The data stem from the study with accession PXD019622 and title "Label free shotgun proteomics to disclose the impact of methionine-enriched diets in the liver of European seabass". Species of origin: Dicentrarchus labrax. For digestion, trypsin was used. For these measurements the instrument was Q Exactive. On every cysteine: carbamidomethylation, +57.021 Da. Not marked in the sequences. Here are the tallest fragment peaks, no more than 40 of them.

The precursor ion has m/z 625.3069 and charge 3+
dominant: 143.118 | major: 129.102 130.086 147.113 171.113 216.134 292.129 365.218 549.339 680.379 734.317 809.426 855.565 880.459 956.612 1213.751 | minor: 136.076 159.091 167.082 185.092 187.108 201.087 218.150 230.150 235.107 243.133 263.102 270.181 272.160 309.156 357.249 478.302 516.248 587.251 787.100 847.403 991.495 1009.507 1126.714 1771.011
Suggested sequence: EMSKEFIEAEMALFAK
Estimated confidence: confident
Modifications: none | Elemental formula: C84H132N18O26S2 | Theoretical neutral mass: 1872.9002 Da | Error: -0.7 ppm | Intensity explained: 45%
Interpreted peaks: 129.102: y1-H2O; 130.086: y1-NH3; 147.113: y1; 218.150: y2; 365.218: y3; 478.302: y4; 549.339: y5; 587.251: b5-H2O; 680.379: y6; 734.317: b6-H2O; 809.426: y7; 847.403: b7-H2O; 880.459: y8; 991.495: y9-H2O; 1009.507: y9
Probably co-isolated: GLVSGFVSGITGIVTKPIK, 3+, precursor 625.04. Ions: 171.113: b2; 270.181: b3; 357.249: y3; 855.565: y8; 956.612: y9; 1126.714: y11; 1213.751: y12